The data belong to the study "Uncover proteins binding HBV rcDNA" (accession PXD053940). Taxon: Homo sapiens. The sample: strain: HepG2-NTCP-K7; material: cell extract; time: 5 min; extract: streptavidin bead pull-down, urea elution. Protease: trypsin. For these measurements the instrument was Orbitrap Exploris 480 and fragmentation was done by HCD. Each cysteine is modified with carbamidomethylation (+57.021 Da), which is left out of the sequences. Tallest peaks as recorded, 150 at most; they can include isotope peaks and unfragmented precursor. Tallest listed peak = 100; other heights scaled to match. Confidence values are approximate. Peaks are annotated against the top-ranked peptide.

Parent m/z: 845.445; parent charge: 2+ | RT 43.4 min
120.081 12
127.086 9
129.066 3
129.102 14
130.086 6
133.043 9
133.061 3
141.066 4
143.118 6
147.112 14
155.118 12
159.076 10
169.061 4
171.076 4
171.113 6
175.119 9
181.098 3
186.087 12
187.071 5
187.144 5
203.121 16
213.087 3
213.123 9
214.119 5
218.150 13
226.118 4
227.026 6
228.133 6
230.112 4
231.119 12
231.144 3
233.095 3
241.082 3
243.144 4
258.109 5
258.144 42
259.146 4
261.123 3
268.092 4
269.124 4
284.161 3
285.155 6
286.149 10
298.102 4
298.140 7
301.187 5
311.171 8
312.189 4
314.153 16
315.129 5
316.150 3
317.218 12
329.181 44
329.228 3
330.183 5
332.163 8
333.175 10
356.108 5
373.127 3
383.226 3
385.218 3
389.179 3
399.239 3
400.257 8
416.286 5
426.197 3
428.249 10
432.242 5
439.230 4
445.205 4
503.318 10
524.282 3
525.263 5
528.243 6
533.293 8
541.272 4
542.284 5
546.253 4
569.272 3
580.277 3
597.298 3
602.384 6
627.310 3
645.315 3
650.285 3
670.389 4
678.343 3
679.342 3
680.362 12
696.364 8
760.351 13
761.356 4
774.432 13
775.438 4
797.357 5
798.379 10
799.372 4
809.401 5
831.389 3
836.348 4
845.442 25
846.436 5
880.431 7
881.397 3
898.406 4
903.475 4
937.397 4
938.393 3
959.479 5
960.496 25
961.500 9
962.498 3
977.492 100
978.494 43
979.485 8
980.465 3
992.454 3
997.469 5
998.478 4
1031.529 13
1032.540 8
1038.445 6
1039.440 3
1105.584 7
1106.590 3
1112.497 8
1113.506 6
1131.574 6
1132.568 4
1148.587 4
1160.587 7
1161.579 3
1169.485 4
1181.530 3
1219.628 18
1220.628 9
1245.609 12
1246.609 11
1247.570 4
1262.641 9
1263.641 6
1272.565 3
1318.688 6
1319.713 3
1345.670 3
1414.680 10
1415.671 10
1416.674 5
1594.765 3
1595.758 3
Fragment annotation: 147.11 y1 +K, 218.15 y2 +A, 333.18 y3 +D, 432.24 y4 +V, 533.29 y5 +T, 680.36 y6 +F, 809.40 y7 +E, 880.43 y8 +A, 977.49 y9 +P, 1148.59 y10 +K[+43.0058], 1262.64 y11 +N, 159.08 b2 +TG, 258.14 b3 +V, 329.18 b4 +A, 428.25 b5 +V, 542.28 b6 +N, 129.10 y1-H2O, 130.09 y1-NH3, 316.15 y3-NH3, 959.48 y9-H2O, 1131.57 y10-NH3, 1245.61 y11-NH3, 141.07 b2-H2O, 311.17 b4-H2O, 524.28 b6-H2O, 525.26 b6-NH3, 696.36 b7-NH3, 301.19 a4, 400.26 a5, 845.44 precursor++, 143.12 int. VA-CO, 171.11 int. VA, 187.07 int. DA, 214.12 int. VN, 228.13 int. GVA, 285.16 int. AVN, 286.15 int. NK[+43.0058], 298.14 int. PAE, 385.22 int. VNK[+43.0058], 445.21 int. PAEF, 546.25 int. PAEFT, 120.08 imm(F), 259.15 b3 iso1, 330.18 b4 iso1, 978.49 y9 iso1, 1132.57 y10-NH3 iso1, 1246.61 y11-NH3 iso1, 1263.64 y11 iso1
Match: TGVAVNK[+43.0058]PAEFTVDAK (0.90)
Modifications: carbamylation on K7
Formula: C74H120N20O25
Share of listed intensity explained: 49%
Species: Homo sapiens
Measured neutral mass: 1688.875 Da
Order not fixed by the main ion series: T1-G2